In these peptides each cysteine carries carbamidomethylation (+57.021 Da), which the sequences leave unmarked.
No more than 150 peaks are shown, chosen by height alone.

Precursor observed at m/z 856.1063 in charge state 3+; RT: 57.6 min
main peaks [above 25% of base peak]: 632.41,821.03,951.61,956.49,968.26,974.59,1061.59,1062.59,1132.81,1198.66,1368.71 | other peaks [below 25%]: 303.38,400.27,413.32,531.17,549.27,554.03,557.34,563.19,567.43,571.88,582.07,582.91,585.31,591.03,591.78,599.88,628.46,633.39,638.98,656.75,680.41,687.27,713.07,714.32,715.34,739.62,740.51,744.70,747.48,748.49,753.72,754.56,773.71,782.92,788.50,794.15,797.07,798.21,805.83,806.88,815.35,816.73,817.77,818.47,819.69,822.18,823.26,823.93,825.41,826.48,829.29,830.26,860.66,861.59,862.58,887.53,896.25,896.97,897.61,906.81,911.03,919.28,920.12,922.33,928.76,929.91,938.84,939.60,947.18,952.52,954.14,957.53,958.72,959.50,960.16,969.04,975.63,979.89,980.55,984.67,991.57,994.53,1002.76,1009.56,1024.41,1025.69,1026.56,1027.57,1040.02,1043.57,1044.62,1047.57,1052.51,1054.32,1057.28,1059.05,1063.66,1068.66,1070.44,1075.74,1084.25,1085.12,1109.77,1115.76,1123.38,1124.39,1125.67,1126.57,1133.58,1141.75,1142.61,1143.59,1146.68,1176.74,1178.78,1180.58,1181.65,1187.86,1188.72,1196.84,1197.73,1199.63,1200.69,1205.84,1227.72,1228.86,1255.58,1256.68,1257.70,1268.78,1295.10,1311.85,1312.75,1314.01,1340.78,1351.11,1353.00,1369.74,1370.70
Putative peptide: RQDNAEELWLLHSNIDSIEKR 99%
Modifications: none; Formula: C110H176N34O37; Monoisotopic mass: 2565.2936 Da; Share of listed intensity explained: 53%; Bond coverage: 12 of 20; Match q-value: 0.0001; Measured neutral mass: 2565.297 Da
Assignments: 1061.59 y9+, 1368.71 b11+, 1198.66 y10+, 956.49 b8+, 968.26 b16++, 1132.81 b19++, 632.41 y5+, 1062.59 y9+ 13C, 974.59 y8+, 1369.74 b11+ 13C, 1199.63 y10+ 13C, 1255.58 b10+, 599.88 y10++, 1142.61 b9+, 747.48 y6+, 1196.84 b20++ or y20-H2O++, 1256.68 b10+ 13C, 1143.59 b9+ 13C, 571.88 b9++, 591.03 y10-H2O++, 797.07 b13++ or y13-H2O++, 1311.85 y11+, 1084.25 y18++, 975.63 y8+ 13C, 753.72 b12++, 1187.86 b20-H2O++, 1002.76 b17-H2O++, 303.38 y2+, 748.49 y6+ 13C, 714.32 b6+, 633.39 y5+ 13C, 1312.75 y11+ 13C, 400.27 b3+, 715.34 b6+ 13C, 825.41 b7-H2O+, 585.31 b5+

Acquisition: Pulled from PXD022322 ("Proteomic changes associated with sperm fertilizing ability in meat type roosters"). The sample under study is from Gallus gallus. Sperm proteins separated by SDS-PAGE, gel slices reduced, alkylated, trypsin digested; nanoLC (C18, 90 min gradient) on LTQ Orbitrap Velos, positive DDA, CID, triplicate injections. Recorded for this sample: material: spermatozoa. The peptides come from proteins digested with trypsin. Measured on LTQ Orbitrap Velos. Fragments were measured at unit resolution, so match them within 0.5 m/z.